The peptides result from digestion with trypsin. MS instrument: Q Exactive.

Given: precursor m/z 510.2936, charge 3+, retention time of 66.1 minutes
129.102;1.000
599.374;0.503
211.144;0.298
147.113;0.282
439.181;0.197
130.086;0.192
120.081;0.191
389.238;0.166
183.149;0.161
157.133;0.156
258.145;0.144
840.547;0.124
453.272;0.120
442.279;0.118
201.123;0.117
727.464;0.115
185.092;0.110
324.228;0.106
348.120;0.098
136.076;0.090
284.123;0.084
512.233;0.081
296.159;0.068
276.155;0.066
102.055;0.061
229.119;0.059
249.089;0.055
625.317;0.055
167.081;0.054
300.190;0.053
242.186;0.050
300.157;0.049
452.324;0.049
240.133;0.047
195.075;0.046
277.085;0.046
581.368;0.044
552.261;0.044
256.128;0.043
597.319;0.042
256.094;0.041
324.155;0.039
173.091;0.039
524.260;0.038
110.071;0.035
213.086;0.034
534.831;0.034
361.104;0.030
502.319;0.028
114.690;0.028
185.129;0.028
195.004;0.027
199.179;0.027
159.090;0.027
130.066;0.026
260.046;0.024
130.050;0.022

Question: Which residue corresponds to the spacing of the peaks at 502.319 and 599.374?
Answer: A residue mass of 97.053, that of proline (P), matches the observed gap of 97.055.

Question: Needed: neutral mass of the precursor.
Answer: Multiplying (m/z − 1.00728) by 3 gives a neutral mass of 1527.859 Da.

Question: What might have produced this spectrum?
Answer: M[+15.9949]EAIDILKPLLEK, probability 99%

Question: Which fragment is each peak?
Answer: 102.055 [imm E], 129.102 [y1-H2O], 130.066 [y2-NH3²⁺], 130.086 [y1-NH3], 147.113 [y1], 213.086 [b2-CH4SO], 249.089 [a2], 258.145 [y2-H2O], 276.155 [y2], 277.085 [b2], 284.123 [b3-CH4SO], 300.190 [y5²⁺], 324.228 [internal PLL], 348.120 [b3], 389.238 [y3], 452.324 [internal ILKP], 453.272 [internal PLLE], 502.319 [y4], 512.233 [b5-CH4SO], 534.831 [y9²⁺], 581.368 [y5-H2O], 599.374 [y5], 625.317 [b6-CH4SO], 727.464 [y6], 840.547 [y7]